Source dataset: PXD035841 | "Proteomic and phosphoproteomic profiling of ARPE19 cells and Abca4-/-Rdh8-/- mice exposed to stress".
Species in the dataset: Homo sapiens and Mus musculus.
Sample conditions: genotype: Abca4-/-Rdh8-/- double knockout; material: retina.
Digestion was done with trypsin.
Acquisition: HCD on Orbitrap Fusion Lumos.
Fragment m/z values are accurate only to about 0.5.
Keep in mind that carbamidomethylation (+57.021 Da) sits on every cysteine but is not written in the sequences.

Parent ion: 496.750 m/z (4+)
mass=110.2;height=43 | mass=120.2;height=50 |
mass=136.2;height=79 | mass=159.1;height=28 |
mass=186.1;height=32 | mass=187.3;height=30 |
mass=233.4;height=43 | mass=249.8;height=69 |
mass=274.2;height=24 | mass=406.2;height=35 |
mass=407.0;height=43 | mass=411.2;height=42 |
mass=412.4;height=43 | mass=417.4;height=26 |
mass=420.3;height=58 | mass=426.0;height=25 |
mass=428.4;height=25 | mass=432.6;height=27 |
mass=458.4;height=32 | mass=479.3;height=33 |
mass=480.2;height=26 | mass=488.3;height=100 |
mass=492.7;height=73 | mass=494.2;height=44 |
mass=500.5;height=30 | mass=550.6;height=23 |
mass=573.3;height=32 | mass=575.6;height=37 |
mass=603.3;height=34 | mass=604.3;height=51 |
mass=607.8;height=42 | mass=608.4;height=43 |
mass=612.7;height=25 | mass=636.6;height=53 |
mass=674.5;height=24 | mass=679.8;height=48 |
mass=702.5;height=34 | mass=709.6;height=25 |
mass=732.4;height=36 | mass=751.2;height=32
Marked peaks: 274.2 (y2 +VR); 411.2 (y3 +H); 573.3 (y9++); 428.4 (y10+++ +H); 702.5 (b6); 420.3 (b7++ +H); 494.2 (b8++ +F); 679.8 (b11++ +IEE); 604.3 (b15+++); 674.5 (a6); 550.6 (b9++ or y13+++); 492.7 (prec-H2O++++); 110.2 (imm H); 120.2 (imm F); 136.2 (imm Y)
First choice: YGDRPIHFIEEESHVR
ID confidence: confident, 99%
Formula: C88H130N26O27; Backbone bonds with an ion: 7 of 15; Taxon: Mus musculus; Observed mass: 1982.971 Da; Order taken from the database: Y1-I6, I9-E11, E12-S13